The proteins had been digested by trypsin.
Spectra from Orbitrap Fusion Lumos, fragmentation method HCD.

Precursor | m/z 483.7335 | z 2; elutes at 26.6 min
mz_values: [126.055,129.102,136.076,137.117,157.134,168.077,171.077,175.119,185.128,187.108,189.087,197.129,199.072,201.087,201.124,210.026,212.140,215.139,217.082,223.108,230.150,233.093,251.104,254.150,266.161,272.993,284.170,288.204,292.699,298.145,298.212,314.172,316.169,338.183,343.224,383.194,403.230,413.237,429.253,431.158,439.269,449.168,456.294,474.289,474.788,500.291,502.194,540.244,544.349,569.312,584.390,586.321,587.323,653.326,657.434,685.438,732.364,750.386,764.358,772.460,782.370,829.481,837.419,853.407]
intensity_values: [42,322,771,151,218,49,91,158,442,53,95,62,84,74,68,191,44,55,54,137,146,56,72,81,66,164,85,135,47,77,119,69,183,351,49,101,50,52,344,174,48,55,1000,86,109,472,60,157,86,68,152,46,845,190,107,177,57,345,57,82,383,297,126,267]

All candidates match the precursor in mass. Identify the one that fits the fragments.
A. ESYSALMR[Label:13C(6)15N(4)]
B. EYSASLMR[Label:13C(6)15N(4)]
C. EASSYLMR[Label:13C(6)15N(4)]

(A)
b and y ions matched in the spectrum: 8 for A, 5 for B and 5 for C.

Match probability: 99%
Fragment matches: 185.128 -> y(1), 316.169 -> y(2), 429.253 -> y(3), 500.291 -> y(4), 587.323 -> y(5), 750.386 -> y(6), 837.419 -> y(7), 217.082 -> b(2), 569.312 -> y(5)-H2O, 199.072 -> b(2)-H2O, 449.168 -> b(4)-H2O, 189.087 -> a(2), 136.076 -> immonium Y